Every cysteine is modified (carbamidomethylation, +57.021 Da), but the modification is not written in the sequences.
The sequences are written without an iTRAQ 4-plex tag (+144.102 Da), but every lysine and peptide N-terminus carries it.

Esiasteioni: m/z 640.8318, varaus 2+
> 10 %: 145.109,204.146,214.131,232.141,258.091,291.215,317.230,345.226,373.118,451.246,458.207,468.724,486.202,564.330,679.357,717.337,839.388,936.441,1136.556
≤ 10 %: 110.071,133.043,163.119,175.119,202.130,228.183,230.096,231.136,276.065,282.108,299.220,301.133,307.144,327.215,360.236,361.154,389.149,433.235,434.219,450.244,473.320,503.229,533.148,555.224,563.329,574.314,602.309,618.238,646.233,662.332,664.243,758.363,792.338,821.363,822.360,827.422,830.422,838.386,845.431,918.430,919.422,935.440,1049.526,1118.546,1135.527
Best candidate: SLPCDICK (confident)
Modifications: only the fixed ones
Precursor error: -1.4 ppm
Matched intensity: 85%
Cleavages seen: 7 of 7
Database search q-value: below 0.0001
Protein: Prosaposin (Psap, Q61207)
Protein positions: 60-67
Taxon: Mus musculus
Observed mass: 1279.649 Da
Identified fragments:
* 133.043 = imm. C(cam)
* 145.109 = intact tag
* 204.146 = a1
* 230.096 = PC-CO internal
* 232.141 = b1
* 258.091 = PC internal
* 276.065 = CD internal
* 291.215 = y1
* 317.230 = a2
* 327.215 = b2-H2O
* 345.226 = b2
* 373.118 = PCD internal
* 389.149 = CDI internal
* 433.235 = y2-H2O
* 434.219 = y2-NH3
* 451.246 = y2
* 468.724 = y6^2
* 486.202 = LPCD internal
* 564.330 = y3
* 574.314 = a4
* 602.309 = b4
* 646.233 = PCDIC internal
* 662.332 = y4-NH3
* 679.357 = y4
* 717.337 = b5
* 822.360 = y5-NH3
* 830.422 = b6
* 839.388 = y5
* 918.430 = y6-H2O
* 919.422 = y6-NH3
* 936.441 = y6
* 1049.526 = y7

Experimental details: Sample from Mus musculus. Cleaved with trypsin. Spectra were acquired on Q Exactive.